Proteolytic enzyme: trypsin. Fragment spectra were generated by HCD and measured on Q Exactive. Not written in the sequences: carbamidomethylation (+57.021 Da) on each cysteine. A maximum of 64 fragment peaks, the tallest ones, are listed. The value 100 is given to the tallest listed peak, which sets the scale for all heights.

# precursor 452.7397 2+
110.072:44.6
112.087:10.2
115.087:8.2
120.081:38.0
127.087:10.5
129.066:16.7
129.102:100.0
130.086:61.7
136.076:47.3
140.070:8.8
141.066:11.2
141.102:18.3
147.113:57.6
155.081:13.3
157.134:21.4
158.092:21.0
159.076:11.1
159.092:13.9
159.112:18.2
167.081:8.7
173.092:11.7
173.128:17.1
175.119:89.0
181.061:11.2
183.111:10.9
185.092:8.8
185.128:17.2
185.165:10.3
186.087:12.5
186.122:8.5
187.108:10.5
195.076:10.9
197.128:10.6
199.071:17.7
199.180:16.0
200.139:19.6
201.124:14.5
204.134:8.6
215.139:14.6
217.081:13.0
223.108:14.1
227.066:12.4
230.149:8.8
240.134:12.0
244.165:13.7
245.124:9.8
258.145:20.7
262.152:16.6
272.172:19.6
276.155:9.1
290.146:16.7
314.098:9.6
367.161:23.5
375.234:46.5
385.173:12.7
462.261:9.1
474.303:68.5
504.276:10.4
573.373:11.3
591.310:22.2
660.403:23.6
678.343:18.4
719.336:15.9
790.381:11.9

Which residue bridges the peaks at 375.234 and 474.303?
With a residue mass of 99.068, valine (V) matches the gap of 99.069.

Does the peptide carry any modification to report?
Modifications to report: none.

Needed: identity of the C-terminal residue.
Arginine (R).

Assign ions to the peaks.
imm R-NH3 (112.087), y1-NH3 (158.092), y1 (175.119), a2 (217.081), b2-H2O (227.066), y2-NH3 (245.124), y2 (262.152), b3-H2O (314.098), y3 (375.234), y4 (474.303), y5 (573.373), y6 (660.403)

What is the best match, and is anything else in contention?
  EDSVVLSR, probability 99%

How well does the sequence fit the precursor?
Computed m/z 452.7404, giving -1.5 ppm error.

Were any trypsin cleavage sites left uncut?
Zero.

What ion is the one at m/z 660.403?
m/z 660.403 is assigned as y6, that is, the last 6 residues (SVVLSR), charge 1+.

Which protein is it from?
Up-regulator of cell proliferation (URGCP, Q8TCY9), residues 252 to 259.